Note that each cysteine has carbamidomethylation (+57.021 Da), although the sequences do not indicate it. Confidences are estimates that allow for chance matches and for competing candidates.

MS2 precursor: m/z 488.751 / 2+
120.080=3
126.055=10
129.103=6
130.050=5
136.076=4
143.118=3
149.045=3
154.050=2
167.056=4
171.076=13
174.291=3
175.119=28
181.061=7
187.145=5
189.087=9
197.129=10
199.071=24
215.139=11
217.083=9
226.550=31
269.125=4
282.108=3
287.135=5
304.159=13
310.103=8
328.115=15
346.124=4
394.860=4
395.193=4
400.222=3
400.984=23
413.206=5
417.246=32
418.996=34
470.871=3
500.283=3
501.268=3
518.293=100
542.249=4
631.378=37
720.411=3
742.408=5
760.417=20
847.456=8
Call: ESEITLER
P(correct): 0.99
Share of listed intensity explained: 65% | Bond coverage: 7 of 7 | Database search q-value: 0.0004 | Residues whose order the peaks leave open: none
Interpreted peaks: {"175.12": "y1", "304.16": "y2", "417.25": "y3", "518.29": "y4", "631.38": "y5", "760.42": "y6", "847.46": "y7", "217.08": "b2", "346.12": "b3", "287.14": "y2-NH3", "400.22": "y3-NH3", "500.28": "y4-H2O", "501.27": "y4-NH3", "742.41": "y6-H2O", "199.07": "b2-H2O", "328.12": "b3-H2O", "542.25": "b5-H2O", "189.09": "a2", "187.15": "internal IT-CO", "197.13": "internal IT-H2O", "215.14": "internal IT"}

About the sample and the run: Taxon: Fomitopsis pinicola. Cleaved with trypsin. Data acquired on Orbitrap Exploris 480.